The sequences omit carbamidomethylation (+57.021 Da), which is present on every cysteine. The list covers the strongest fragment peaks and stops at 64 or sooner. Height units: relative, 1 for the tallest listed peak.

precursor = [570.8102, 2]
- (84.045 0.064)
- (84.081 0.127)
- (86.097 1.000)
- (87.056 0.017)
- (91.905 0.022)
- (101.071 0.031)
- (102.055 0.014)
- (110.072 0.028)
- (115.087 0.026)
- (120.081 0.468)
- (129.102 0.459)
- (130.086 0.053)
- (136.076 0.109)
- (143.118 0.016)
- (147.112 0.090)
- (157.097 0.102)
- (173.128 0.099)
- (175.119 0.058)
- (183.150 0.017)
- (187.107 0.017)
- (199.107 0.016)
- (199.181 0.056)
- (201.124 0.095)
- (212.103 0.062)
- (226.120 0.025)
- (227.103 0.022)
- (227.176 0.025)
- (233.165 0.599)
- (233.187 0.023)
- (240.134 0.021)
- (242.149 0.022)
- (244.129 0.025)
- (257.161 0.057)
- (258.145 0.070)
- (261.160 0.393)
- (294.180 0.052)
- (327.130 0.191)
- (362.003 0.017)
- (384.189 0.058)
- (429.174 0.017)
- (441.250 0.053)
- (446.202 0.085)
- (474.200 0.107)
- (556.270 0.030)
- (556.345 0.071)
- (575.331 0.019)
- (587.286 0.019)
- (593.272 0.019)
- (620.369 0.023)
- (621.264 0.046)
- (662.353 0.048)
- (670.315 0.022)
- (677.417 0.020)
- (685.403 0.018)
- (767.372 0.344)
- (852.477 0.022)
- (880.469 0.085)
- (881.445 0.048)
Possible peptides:
  LFIPNDFFK (99%)
Mods: none
Precursor mass error: +3.8 ppm
Intensity explained: 73%
Backbone bonds with an ion: 7 of 8
Neutral mass: 1139.606 Da
Residues whose order the peaks leave open: L1-F2
Interpreted peaks:
* 84.081 = imm. K-NH3
* 86.097 = imm. L/I
* 87.056 = imm. N
* 120.081 = imm. F
* 129.102 = y1-H2O
* 130.086 = y1-NH3
* 147.112 = y1
* 212.103 = int. PN
* 233.165 = a2
* 261.160 = b2
* 294.180 = y2
* 327.130 = int. PND
* 384.189 = y6++
* 441.250 = y3
* 474.200 = int. PNDF
* 556.270 = y4
* 621.264 = int. PNDFF
* 670.315 = y5
* 767.372 = y6

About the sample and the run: The sample was sourced from Homo sapiens. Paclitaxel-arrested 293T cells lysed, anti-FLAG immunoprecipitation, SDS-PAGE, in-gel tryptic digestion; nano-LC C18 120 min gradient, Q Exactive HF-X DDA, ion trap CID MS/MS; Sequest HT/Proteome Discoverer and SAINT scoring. Conditions of this sample: strain: HEK293T; material: cells; treatment: paclitaxel (mitotic arrest); time: mitosis; medium: DMEM with 10% fetal bovine serum; extract: anti-FLAG immunoprecipitation, in-gel digest. The proteins had been digested by trypsin. The spectra were recorded with HCD fragmentation.